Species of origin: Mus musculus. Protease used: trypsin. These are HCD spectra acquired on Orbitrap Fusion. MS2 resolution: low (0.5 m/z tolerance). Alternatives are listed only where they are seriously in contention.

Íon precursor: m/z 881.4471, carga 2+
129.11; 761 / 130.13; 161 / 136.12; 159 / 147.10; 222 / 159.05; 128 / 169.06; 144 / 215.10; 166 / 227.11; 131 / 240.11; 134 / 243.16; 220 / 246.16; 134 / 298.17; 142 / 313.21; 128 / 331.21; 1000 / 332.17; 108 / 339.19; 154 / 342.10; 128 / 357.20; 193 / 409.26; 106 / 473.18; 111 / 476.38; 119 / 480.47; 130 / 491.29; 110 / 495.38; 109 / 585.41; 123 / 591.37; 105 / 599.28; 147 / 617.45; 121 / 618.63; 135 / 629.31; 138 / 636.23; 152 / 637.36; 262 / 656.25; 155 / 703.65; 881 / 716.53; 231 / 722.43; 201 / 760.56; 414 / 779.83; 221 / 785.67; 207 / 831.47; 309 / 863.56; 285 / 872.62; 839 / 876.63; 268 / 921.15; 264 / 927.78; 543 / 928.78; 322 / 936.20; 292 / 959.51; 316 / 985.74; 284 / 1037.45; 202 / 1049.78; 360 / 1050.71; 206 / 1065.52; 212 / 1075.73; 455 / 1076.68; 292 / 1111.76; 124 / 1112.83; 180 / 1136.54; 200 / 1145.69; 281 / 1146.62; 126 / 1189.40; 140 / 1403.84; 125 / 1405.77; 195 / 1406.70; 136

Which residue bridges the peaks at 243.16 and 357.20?
Gap: 114.04 | Match: asparagine (N) | Residue mass: 114.04

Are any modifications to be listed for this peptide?
No, none.

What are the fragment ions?
147.10 y1 +K
331.21 y3 +PS
831.47 y9
959.51 y10 +K
480.47 y10^2
1145.69 y11 +W
1405.77 y13 +PY
703.65 y13^2
760.56 y14^2 +N
243.16 b2 +EL
357.20 b3 +N
617.45 b5 +PY
129.11 y1-H2O
313.21 y3-H2O
585.41 y6-NH3
339.19 b3-H2O
599.28 b5-H2O
215.10 a2
716.53 y8 or b13^2
872.62 prec-H2O^2
136.12 Y immonium
159.05 W immonium
1146.62 y11 M+1
1406.70 y13 M+1

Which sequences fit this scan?
ELNPYWKDGGTGLPSK
Estimated confidence: 99%
Other contenders: none

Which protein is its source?
CWF19-like protein 2 (Cwf19l2, Q8BG79), residues 194 to 209.

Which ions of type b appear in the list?
b2, b3 and b5.

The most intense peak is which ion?
Ion: y3. m/z: 331.21. Corresponds to the last 3 residues (PSK), charge 1+.

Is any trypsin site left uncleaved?
1, located after K7.